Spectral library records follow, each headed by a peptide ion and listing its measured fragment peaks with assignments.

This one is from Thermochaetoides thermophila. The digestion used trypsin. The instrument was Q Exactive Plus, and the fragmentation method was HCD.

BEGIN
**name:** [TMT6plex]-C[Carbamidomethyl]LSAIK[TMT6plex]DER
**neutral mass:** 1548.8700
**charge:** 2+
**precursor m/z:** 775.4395
112.086	3 Imm-R-NH3
158.136	3
173.149	4
173.469	13
175.118	26 y1
188.159	3
230.170	34 cleaved tag
248.180	7
304.160	100 y2
318.122	3
331.217	9
362.205	9 a1
376.275	3
390.200	22 b1
402.254	11
461.290	3
463.207	7
475.287	4 a2
489.286	17
503.284	8 b2
590.318	9 b3
592.249	10
623.864	11 b7²⁺
661.353	9 b4
688.385	10 b8²⁺
696.886	11
697.390	27
698.382	5
705.411	6
729.934	8
733.407	18
744.437	3
745.426	35
753.864	4
754.431	4
758.422	4
766.436	25 precursor-H2O²⁺
766.931	91 precursor-NH3²⁺
801.319	5
818.345	9
889.528	4 y5
959.501	6
960.572	5 y6
1030.576	3 y7-NH3
1047.598	18 y7
1062.467	23
1088.540	6
1089.599	4
1131.696	4 b6
1149.497	11
1160.681	16 y8
1220.530	14
1245.722	8
1246.720	88 b7
1320.711	11
1321.556	7
1321.742	6
1374.735	7
1375.747	16
1391.749	21
1392.752	57
1393.613	8
1395.623	7
1395.776	33
END
Confidence in the match: confident, 99%

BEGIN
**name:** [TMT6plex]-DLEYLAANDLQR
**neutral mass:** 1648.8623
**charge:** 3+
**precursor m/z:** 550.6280
115.086	3 AA-CO internal
136.075	31 Imm-Y
143.081	2 AA internal
157.133	2 LA-CO internal
158.092	1 y1-NH3
173.468	2
175.119	9 y1
185.128	2 LA internal
186.087	1 AN internal
228.134	1
230.077	2 ND internal
230.170	2 cleaved tag
242.149	1 LQ internal
249.159	1
254.149	1
269.124	1
286.150	4 y2-NH3
301.113	3 AND internal
303.177	4 y2
343.160	1 NDL internal
345.196	5 b1
369.176	2
372.151	2 AAND internal
375.696	1
376.275	4
399.234	2 y3-NH3
416.261	18 y3
430.285	2 a2
432.238	1
458.280	9 b2
470.281	1
473.328	1
489.359	2
514.258	1 y4-NH3
531.287	11 y4
559.328	6 a3
560.396	2
570.352	2
583.845	2
586.320	3
587.323	80 b3
611.278	1
628.304	5 y5-NH3
640.389	1
641.392	3
645.330	30 y5
656.298	3
699.341	6 y6-NH3
716.367	43 y6
722.391	14 a4
727.334	1
732.377	2 b4-H2O
740.461	1
749.383	4
750.386	100 b4
770.378	6 y7-NH3
787.404	56 y7
835.476	3 a5
863.470	22 b5
868.522	2
900.489	6 y8
934.507	6 b6
939.557	1
978.466	2
END
Confidence in the match: confident, 99%

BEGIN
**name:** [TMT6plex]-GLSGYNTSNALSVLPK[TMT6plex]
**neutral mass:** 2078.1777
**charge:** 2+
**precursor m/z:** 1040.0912
110.071	2
115.565	4
115.621	5
115.626	2
173.463	9
173.473	5
175.118	2
230.170	31 cleaved tag
248.180	7
275.175	3
287.191	4 b1
329.238	3
372.280	6 a2
376.275	23 y1
400.274	7 b2
430.286	4
461.744	4
472.325	3
473.327	100 y2
477.323	4
487.250	3
487.306	6 b3
489.359	6
496.255	2
544.326	5 b4
553.275	4
586.411	22 y3
597.800	17
617.419	5
642.365	3
679.398	6 a5
685.479	6 y4
697.859	3
707.389	11 b5
746.461	4
772.512	13 y5
817.498	7
821.433	14 b6
868.392	6
885.596	6 y6
894.487	3 a7
922.485	9 b7
956.632	3 y7
981.479	5
1009.506	5 b8
1018.076	3
1022.579	2
1031.091	11 precursor-H2O²⁺
1031.586	24 precursor-NH3²⁺
1123.555	11 b9
1157.708	4 y9
1166.601	4 a10
1194.587	18 b10
1210.575	3
1237.627	2
1258.747	2 y10
1307.678	15 b11
1372.787	3 y11
1376.683	6
1394.707	16 b12
1475.763	10 b13-H2O
1493.774	13 b13
1589.834	3 b14-NH3
1606.865	16 b14
END
Confidence in the match: confident, 99%